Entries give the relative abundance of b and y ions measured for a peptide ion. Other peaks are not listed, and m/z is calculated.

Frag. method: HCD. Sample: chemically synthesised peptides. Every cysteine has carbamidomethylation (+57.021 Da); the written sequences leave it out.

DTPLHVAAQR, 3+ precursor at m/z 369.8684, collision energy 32
1) 175.119 32% y(1)
2) 217.082 15% b(2)
3) 303.178 7% y(2)
4) 341.193 69% y(6)++
5) 374.215 29% y(3)
6) 397.735 12% y(7)++
7) 445.252 100% y(4)
8) 446.262 23% y(8)++
9) 544.320 90% y(5)
10) 681.379 44% y(6)
11) 794.463 9% y(7)

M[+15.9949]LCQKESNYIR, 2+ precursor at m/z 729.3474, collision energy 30
1) 175.119 35% y(1)
2) 261.127 30% b(2)
3) 288.203 13% y(2)
4) 421.157 27% b(3)
5) 451.266 8% y(3)
6) 504.218 4% b(8)++
7) 549.216 5% b(4)
8) 565.309 7% y(4)
9) 599.288 100% y(9)++
10) 652.341 65% y(5)
11) 655.830 24% y(10)++
12) 781.384 88% y(6)
13) 806.354 7% b(6)
14) 909.479 70% y(7)
15) 1037.537 61% y(8)
16) 1197.568 76% y(9)

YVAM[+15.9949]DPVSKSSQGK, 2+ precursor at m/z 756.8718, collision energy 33
1) 147.113 8% y(1)
2) 204.134 20% y(2)
3) 263.139 46% b(2)
4) 332.193 5% y(3)
5) 334.176 25% b(3)
6) 419.225 10% y(4)
7) 459.256 23% y(9)++
8) 481.212 8% b(4)
9) 506.257 23% y(5)
10) 516.770 11% y(10)++
11) 590.287 16% y(11)++
12) 596.238 16% b(5)
13) 625.806 62% y(12)++
14) 634.352 13% y(6)
15) 675.340 9% y(13)++
16) 721.384 30% y(7)
17) 792.360 4% b(7)
18) 820.452 6% y(8)
19) 917.505 100% y(9)
20) 1032.532 41% y(10)
21) 1179.567 11% y(11)
22) 1250.604 23% y(12)

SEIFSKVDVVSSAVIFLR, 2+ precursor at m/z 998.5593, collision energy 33
1) 175.119 15% y(1)
2) 217.082 46% b(2)
3) 288.203 4% y(2)
4) 330.166 60% b(3)
5) 435.271 12% y(3)
6) 477.234 12% b(4)
7) 548.355 7% y(4)
8) 564.266 12% b(5)
9) 647.424 4% y(5)
10) 692.361 5% b(6)
11) 716.930 12% y(13)++
12) 718.461 7% y(6)
13) 760.446 9% y(14)++
14) 791.430 25% b(7)
15) 805.493 15% y(7)
16) 833.980 10% y(15)++
17) 890.522 7% y(16)++
18) 892.525 53% y(8)
19) 906.457 15% b(8)
20) 991.594 62% y(9)
21) 1005.525 7% b(9)
22) 1090.662 38% y(10)
23) 1104.594 2% b(10)
24) 1205.689 100% y(11)
25) 1304.757 85% y(12)
26) 1432.852 19% y(13)
27) 1519.884 21% y(14)
28) 1666.953 6% y(15)

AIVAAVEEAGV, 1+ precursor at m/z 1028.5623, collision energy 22
1) 246.145 1% y(3)
2) 284.197 3% b(3)
3) 355.234 8% b(4)
4) 375.187 1% y(4)
5) 426.271 45% b(5)
6) 504.230 5% y(5)
7) 525.340 56% b(6)
8) 603.298 10% y(6)
9) 654.382 39% b(7)
10) 674.336 7% y(7)
11) 745.373 6% y(8)
12) 783.425 78% b(8)
13) 844.441 3% y(9)
14) 854.462 100% b(9)
15) 911.483 44% b(10)

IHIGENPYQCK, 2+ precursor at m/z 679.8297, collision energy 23
1) 147.113 3% y(1)
2) 251.150 100% b(2)
3) 307.143 13% y(2)
4) 364.234 49% b(3)
5) 421.256 4% b(4)
6) 435.202 5% y(3)
7) 526.762 1% b(9)++
8) 550.298 9% b(5)
9) 554.758 2% y(9)++
10) 598.265 2% y(4)
11) 606.777 1% b(10)++
12) 623.288 70% y(10)++
13) 664.341 14% b(6)
14) 695.318 18% y(5)
15) 761.394 1% b(7)
16) 809.361 11% y(6)
17) 924.457 6% b(8)
18) 938.404 5% y(7)
19) 995.425 65% y(8)
20) 1052.516 10% b(9)
21) 1108.509 100% y(9)
22) 1212.547 2% b(10)
23) 1245.568 1% y(10)

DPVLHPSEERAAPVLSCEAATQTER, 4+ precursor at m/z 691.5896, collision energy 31
1) 175.119 35% y(1)
2) 213.087 12% b(2)
3) 304.162 8% y(2)
4) 312.155 33% b(3)
5) 317.661 6% y(5)++
6) 353.180 4% y(6)++
7) 405.209 31% y(3)
8) 425.239 17% b(4)
9) 467.237 11% b(13)+++
10) 500.260 6% b(14)+++
11) 533.268 35% y(4)
12) 562.298 35% b(5)
13) 587.297 9% y(16)+++
14) 616.307 4% b(11)++
15) 620.309 6% b(17)+++
16) 634.315 75% y(5)
17) 651.826 33% b(12)++
18) 700.352 19% b(13)++
19) 705.353 78% y(6)
20) 749.886 100% b(14)++
21) 776.390 69% y(7)
22) 806.428 38% b(15)++
23) 849.944 17% b(16)++
24) 875.426 8% b(8)
25) 905.432 33% y(8)
26) 929.959 8% b(17)++
27) 994.481 14% b(18)++
28) 1065.463 10% y(9)
29) 1152.495 6% y(10)

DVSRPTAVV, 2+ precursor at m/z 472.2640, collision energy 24
1) 118.086 39% y(1)
2) 215.103 10% b(2)
3) 217.155 14% y(2)
4) 302.135 1% b(3)
5) 364.190 10% b(7)++
6) 413.725 31% b(8)++
7) 458.236 5% b(4)
8) 486.292 3% y(5)
9) 642.393 2% y(6)
10) 656.336 4% b(6)
11) 727.373 100% b(7)
12) 729.425 34% y(7)
13) 826.442 93% b(8)

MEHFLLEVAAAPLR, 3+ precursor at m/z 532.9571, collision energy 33
1) 175.119 17% y(1)
2) 193.132 15% y(3)++
3) 228.650 5% y(4)++
4) 261.090 1% b(2)
5) 264.169 1% y(5)++
6) 288.203 2% y(2)
7) 299.687 2% y(6)++
8) 329.655 1% b(5)++
9) 349.221 1% y(7)++
10) 385.256 54% y(3)
11) 386.197 2% b(6)++
12) 398.149 12% b(3)
13) 450.718 7% b(7)++
14) 456.293 50% y(4)
15) 500.252 6% b(8)++
16) 527.330 100% y(5)
17) 535.771 2% b(9)++
18) 545.218 16% b(4)
19) 598.367 79% y(6)
20) 658.302 25% b(5)
21) 668.890 1% y(12)++
22) 697.436 15% y(7)
23) 771.386 19% b(6)
24) 826.478 3% y(8)
25) 900.428 40% b(7)
26) 999.497 9% b(8)
27) 1070.534 2% b(9)
28) 1141.571 1% b(10)

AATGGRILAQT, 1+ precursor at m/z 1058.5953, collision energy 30
1) 514.273 55% b(6)
2) 545.329 12% y(5)
3) 627.357 10% b(7)
4) 740.441 15% b(8)
5) 811.478 21% b(9)
6) 939.537 100% b(10)

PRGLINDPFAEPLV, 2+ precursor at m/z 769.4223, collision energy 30
1) 231.170 21% y(2)
2) 328.223 100% y(3)
3) 383.714 6% b(7)++
4) 432.240 5% b(8)++
5) 457.266 6% y(4)
6) 505.775 6% b(9)++
7) 537.351 6% b(5)
8) 541.293 12% b(10)++
9) 605.814 15% b(11)++
10) 651.394 5% b(6)
11) 654.341 18% b(12)++
12) 766.421 49% b(7)
13) 772.424 5% y(7)
14) 863.473 4% b(8)
15) 1010.542 15% b(9)
16) 1081.579 17% b(10)
17) 1210.621 98% b(11)

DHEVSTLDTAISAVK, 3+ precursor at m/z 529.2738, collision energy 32
1) 147.113 21% y(1)
2) 159.113 1% y(3)++
3) 202.629 1% y(4)++
4) 246.181 18% y(2)
5) 253.093 37% b(2)
6) 259.171 2% y(5)++
7) 284.622 1% b(5)++
8) 294.689 1% y(6)++
9) 317.218 17% y(3)
10) 335.146 1% b(6)++
11) 345.213 7% y(7)++
12) 382.136 63% b(3)
13) 391.688 3% b(7)++
14) 404.250 69% y(4)
15) 449.201 2% b(8)++
16) 459.269 1% y(9)++
17) 481.204 84% b(4)
18) 499.725 10% b(9)++
19) 517.334 100% y(5)
20) 535.243 1% b(10)++
21) 568.236 26% b(5)
22) 588.372 77% y(6)
23) 635.302 1% b(12)++
24) 669.284 50% b(6)
25) 689.419 59% y(7)
26) 782.368 15% b(7)
27) 804.446 84% y(8)
28) 897.395 23% b(8)
29) 917.530 6% y(9)
30) 998.443 3% b(9)
31) 1069.480 4% b(10)

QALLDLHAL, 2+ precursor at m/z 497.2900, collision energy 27
1) 132.102 19% y(1)
2) 200.103 21% b(2)
3) 203.139 7% y(2)
4) 313.187 15% b(3)
5) 340.198 31% y(3)
6) 341.200 14% y(6)++
7) 396.224 3% b(7)++
8) 397.742 8% y(7)++
9) 431.743 10% b(8)++
10) 453.282 40% y(4)
11) 541.298 2% b(5)
12) 568.309 100% y(5)
13) 681.393 65% y(6)
14) 791.441 1% b(7)
15) 794.477 40% y(7)
16) 862.478 7% b(8)
17) 865.514 10% y(8)

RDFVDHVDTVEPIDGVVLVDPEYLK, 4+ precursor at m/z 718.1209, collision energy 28
1) 147.113 22% y(1)
2) 325.181 4% y(5)++
3) 423.260 6% y(3)
4) 543.254 7% b(9)++
5) 546.930 5% b(14)+++
6) 565.937 7% b(15)+++
7) 592.788 6% b(10)++
8) 598.960 4% b(16)+++
9) 633.299 6% b(5)
10) 649.356 74% y(5)
11) 657.310 90% b(11)++
12) 705.836 18% b(12)++
13) 762.378 20% b(13)++
14) 764.383 39% y(6)
15) 819.892 23% b(14)++
16) 843.453 5% y(15)++
17) 848.402 100% b(15)++
18) 863.451 66% y(7)
19) 869.426 13% b(7)
20) 897.936 49% b(16)++
21) 947.471 25% b(17)++
22) 976.535 50% y(8)
23) 1075.603 25% y(9)
24) 1184.569 7% b(10)
25) 1313.612 12% b(11)